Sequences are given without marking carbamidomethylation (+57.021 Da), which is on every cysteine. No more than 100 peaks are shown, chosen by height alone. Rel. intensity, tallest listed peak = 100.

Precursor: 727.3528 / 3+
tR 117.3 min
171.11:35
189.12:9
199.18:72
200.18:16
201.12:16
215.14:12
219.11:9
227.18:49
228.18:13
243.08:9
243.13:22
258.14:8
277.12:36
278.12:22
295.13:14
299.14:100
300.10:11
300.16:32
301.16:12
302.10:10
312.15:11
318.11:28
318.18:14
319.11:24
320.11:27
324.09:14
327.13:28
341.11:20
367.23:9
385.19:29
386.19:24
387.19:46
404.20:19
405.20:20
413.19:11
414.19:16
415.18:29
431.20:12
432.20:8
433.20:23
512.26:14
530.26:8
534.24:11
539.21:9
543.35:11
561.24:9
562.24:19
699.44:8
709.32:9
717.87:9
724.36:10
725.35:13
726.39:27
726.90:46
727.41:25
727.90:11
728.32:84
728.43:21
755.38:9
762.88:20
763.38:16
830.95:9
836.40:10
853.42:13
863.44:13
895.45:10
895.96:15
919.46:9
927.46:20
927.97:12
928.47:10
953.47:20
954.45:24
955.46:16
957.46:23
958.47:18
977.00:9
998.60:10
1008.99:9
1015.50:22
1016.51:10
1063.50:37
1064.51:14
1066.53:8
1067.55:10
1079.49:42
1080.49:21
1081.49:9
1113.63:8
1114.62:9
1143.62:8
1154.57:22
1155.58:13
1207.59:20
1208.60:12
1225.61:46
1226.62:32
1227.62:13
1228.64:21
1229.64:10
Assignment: YYETVFAVKPTLSEEEM[Oxidation]K (0.90)
Calculated mass: 2179.0395 Da | Precursor error: -1.3 ppm | Cleavages seen: 5 of 17 | Source protein: Small ribosomal subunit protein bS6 (rpsF, O66474) | Protein positions: 9-26 | Precursor neutral mass: 2179.037 Da | Stretches of unproven order: E3-V5, F6-V8, P10-K18
Peak identities: 1079.49 y9, 1207.59 y10, 762.88 y13^2+, 927.46 y16^2+, 1008.99 y17^2+, 327.13 b2, 277.12 y2-17, 1015.50 y9-64, 539.21 b4-18, 299.14 a2, 318.18 int(VFA), 763.38 y13^2+ 13C, 927.97 y16^2+ 13C, 928.47 y16^2+ 13C2, 1016.51 y9-64 13C, 1080.49 y9 13C, 1208.60 y10 13C

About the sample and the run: The analysed material came from Aquifex aeolicus. Experimental condition: strain: VF5; material: cells; medium: SME mineral medium with thiosulfate under H2/CO2; time: late exponential phase; extract: total protein extract (5% SDS), S-Trap digestion. Cleaved with trypsin. Instrument and fragmentation method: Q Exactive, HCD.